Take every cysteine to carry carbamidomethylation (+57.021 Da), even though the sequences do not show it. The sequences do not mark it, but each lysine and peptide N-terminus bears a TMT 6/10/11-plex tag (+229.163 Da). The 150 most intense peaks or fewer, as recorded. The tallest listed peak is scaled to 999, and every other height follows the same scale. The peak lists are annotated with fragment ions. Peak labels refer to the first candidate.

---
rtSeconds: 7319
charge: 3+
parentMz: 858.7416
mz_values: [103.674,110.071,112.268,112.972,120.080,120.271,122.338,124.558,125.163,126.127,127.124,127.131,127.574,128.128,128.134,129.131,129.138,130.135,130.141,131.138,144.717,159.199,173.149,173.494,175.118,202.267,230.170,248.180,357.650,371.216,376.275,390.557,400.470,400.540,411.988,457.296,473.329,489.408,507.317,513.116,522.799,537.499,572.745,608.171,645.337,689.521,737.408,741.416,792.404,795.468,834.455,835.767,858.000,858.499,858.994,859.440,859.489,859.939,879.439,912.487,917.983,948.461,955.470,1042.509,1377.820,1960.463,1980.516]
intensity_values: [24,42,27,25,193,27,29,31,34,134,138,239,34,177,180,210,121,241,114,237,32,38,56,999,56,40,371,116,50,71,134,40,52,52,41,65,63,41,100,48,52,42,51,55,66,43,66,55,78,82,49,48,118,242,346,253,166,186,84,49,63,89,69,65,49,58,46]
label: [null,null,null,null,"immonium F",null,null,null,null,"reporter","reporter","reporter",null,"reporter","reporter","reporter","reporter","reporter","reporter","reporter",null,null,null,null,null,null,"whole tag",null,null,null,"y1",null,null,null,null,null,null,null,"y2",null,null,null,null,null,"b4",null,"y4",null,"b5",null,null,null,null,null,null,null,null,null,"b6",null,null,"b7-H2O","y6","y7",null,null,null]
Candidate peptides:
* QEASFSSFSSSSASSMTEMK	0.90
Mods: only the fixed ones
Elemental formula: C102[13C]8H174N24[15N]2O40S2
Monoisotopic mass: 2573.2031 Da
Backbone bonds with an ion: 8 of 19
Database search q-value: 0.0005
Residues the ladder does not order: Q1-S4, S7-A13, S15-M16, T17-E18

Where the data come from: Sample origin: Sus scrofa domesticus. Conditions of this sample: strain: Large White; material: myocardial tissue. Proteolysis was carried out with trypsin. The measurements used Orbitrap Fusion as the mass spectrometer and HCD for fragmentation.